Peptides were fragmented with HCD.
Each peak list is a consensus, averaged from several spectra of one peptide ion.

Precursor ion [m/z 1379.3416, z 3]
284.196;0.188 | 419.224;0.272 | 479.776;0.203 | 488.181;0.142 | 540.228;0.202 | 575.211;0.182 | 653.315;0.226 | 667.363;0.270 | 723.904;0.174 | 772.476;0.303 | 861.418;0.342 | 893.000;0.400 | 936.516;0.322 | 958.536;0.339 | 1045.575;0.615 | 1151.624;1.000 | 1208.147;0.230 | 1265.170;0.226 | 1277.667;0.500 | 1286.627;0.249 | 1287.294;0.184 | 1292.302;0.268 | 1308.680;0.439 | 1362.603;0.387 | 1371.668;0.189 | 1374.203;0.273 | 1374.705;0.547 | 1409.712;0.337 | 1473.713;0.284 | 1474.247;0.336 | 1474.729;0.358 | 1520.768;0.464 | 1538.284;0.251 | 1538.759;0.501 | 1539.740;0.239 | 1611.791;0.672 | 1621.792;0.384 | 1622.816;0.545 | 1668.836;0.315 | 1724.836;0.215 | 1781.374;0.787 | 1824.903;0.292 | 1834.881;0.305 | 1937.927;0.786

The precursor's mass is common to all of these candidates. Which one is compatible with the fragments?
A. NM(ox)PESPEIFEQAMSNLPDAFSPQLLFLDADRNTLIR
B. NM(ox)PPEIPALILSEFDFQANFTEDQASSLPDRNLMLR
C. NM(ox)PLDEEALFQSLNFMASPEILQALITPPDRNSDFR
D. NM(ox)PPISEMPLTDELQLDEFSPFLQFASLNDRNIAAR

A

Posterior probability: 99%
Ions assigned: {"y20++": 1151.624, "y31++": 1781.374, "y34++": 1937.927, "y28++": 1611.791, "y18++": 1045.575, "y24++ iso1": 1374.705, "y23++": 1308.680, "y15++": 893.000, "y8+": 958.536, "y25++": 1409.712, "y16++": 936.516, "y6+": 772.476, "y32++": 1824.903, "y26++": 1473.713, "y24++": 1374.203, "y11++": 667.363, "y34+++": 1292.302, "y27++": 1538.284, "y21++": 1208.147, "y22++": 1265.170, "internal PESPEI": 653.315, "y8++": 479.776, "internal PESPE": 540.228, "b5+": 575.211, "y12++": 723.904, "b4+": 488.181}